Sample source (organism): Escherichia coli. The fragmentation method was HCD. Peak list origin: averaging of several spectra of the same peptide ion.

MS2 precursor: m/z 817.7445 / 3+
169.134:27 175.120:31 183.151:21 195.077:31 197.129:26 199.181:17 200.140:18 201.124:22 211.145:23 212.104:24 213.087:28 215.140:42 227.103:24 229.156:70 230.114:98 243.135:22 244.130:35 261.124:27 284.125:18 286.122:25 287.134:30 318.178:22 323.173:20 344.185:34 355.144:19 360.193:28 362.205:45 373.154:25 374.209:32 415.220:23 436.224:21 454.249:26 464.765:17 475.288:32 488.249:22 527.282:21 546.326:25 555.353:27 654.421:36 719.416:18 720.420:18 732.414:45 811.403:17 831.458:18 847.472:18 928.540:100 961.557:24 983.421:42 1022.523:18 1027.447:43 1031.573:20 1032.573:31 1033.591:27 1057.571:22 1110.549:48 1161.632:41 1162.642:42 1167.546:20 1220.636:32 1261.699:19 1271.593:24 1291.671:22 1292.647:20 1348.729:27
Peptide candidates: {"TQGAAAFE[Carboxy]GAVIAYEPVWAIGTGK": "probable, 90%"}
Modifications: carboxylation on E8
Monoisotopic mass: 2450.2118 Da
Explained intensity: 29%
Cleavages seen: 10 of 23
From protein: Triosephosphate isomerase (tpiA, P0A858)
Position in protein: 153-176
Taxon: Escherichia coli
Marked peaks:
m/z 928.540: y9
m/z 230.114: b2
m/z 732.414: y7
m/z 362.205: y4
m/z 1220.636: y11
m/z 475.288: y5
m/z 287.134: b3
m/z 213.087: b2-NH3
m/z 454.249: PVWA internal
m/z 546.326: y6
m/z 212.104: b2-H2O
m/z 1291.671: y12
m/z 1057.571: y10
m/z 464.765: y9++